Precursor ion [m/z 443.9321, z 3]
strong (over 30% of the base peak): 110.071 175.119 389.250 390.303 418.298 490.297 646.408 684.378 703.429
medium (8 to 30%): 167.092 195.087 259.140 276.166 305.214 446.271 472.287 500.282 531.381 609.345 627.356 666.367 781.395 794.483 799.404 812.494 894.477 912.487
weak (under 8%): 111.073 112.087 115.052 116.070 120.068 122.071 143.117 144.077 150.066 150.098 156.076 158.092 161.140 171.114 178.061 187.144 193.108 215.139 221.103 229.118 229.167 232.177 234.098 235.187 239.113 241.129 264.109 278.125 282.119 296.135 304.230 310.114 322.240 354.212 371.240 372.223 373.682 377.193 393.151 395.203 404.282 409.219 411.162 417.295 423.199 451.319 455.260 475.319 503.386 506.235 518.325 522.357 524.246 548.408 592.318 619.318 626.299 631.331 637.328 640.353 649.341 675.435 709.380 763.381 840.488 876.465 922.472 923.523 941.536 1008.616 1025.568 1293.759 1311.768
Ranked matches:
1. (tmtpro)-ILN(deam)GHTLTR (prob. 99%)
PTMs: a TMTpro tag on the N-terminus and deamidation on N3; Calculated monoisotopic mass: 1328.7737 Da; Error: +0.6 ppm; Intensity explained: 84%; Bond coverage: 8 of 8; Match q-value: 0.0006; Protein: Mitochondrial proton/calcium exchanger protein (Letm1, Q9Z2I0); Protein positions: 184-192; Precursor neutral mass: 1328.774 Da; Residues whose order the peaks leave open: none
Peak labels: y_1 at 175.119, y_2 at 276.166, y_3 at 389.250, y_4 at 490.297, y_5 at 627.356, y_6 at 684.378, y_7 at 799.404, y_8 at 912.487, b_1 at 418.298, b_2 at 531.381, b_3 at 646.408, b_4 at 703.429, b_5 at 840.488, b_6 at 941.536, y_1-NH3 at 158.092, y_2-NH3 at 259.140, y_3-H2O at 371.240, y_3-NH3 at 372.223, y_4-H2O at 472.287, y_5-H2O at 609.345, y_6-H2O at 666.367, y_7-H2O at 781.395, y_8-H2O at 894.477, b_6-H2O at 923.523, a_1 at 390.303, a_2 at 503.386, a_4 at 675.435, a_5 at 812.494, int. GH-CO at 167.092, int. TL-CO at 187.144, int. GH at 195.087, int. TL at 215.139, int. HT-H2O at 221.103, int. LN(deam) at 229.118, int. HT at 239.113, int. GHT-H2O at 278.125, int. GHT at 296.135, int. N(deam)GH at 310.114, int. GHTL at 409.219, int. N(deam)GHT at 411.162, int. LN(deam)GH at 423.199, immonium H at 110.071, immonium R-NH3 at 112.087, intact tag at 305.214, immonium H iso1 at 111.073

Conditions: Organism: Mus musculus. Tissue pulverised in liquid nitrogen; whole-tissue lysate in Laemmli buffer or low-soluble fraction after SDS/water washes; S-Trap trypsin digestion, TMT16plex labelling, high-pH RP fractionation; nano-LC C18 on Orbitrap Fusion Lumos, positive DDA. Experimental condition: strain: C57BL/6J; genotype: wild type; mixed in run: ages 6, 15, 24 and 30 months. enzyme=trypsin. Acquisition was done on Orbitrap Fusion Lumos.